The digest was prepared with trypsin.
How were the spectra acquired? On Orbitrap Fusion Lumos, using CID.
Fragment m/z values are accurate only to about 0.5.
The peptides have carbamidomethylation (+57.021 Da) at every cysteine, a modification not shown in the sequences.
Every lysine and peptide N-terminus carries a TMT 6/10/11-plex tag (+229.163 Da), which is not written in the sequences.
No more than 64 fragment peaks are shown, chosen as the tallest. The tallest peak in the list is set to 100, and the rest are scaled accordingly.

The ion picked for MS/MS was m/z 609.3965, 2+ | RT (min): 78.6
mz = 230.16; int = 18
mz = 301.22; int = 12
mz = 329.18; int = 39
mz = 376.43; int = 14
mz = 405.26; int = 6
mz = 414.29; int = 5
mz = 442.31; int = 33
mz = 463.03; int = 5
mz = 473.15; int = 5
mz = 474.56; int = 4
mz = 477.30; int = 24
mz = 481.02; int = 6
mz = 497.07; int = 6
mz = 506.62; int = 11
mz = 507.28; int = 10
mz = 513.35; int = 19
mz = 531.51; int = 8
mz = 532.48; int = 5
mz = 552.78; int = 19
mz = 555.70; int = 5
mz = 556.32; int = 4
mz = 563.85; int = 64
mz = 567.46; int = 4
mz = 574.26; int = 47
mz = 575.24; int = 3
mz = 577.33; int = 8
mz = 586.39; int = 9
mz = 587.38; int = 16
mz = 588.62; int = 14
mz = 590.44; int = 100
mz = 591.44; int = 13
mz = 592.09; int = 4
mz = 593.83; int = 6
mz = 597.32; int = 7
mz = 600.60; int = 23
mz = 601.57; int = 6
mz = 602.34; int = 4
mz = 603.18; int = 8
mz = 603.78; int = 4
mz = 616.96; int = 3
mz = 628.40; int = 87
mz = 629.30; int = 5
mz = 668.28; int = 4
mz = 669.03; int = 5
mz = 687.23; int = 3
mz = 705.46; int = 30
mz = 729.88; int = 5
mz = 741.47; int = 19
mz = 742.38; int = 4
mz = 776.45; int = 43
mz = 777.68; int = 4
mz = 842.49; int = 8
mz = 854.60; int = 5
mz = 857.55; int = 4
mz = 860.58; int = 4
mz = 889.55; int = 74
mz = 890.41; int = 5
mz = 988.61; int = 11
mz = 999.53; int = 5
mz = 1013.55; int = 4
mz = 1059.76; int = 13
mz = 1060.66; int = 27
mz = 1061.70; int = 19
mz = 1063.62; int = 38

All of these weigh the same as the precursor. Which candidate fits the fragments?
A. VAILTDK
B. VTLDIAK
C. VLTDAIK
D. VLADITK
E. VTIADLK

VLADITK, labeled D.

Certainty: 99%
Interpreted peaks: 301.22 (a1) | 329.18 (b1) | 376.43 (y1) | 414.29 (a2) | 442.31 (b2) | 477.30 (y2) | 513.35 (b3) | 590.44 (y3) | 591.44 (y3 isotope) | 600.60 (precursor-H2O 2+) | 628.40 (b4) | 629.30 (b4 isotope) | 705.46 (y4) | 741.47 (b5) | 742.38 (b5 isotope) | 776.45 (y5) | 842.49 (b6) | 889.55 (y6) | 890.41 (y6 isotope)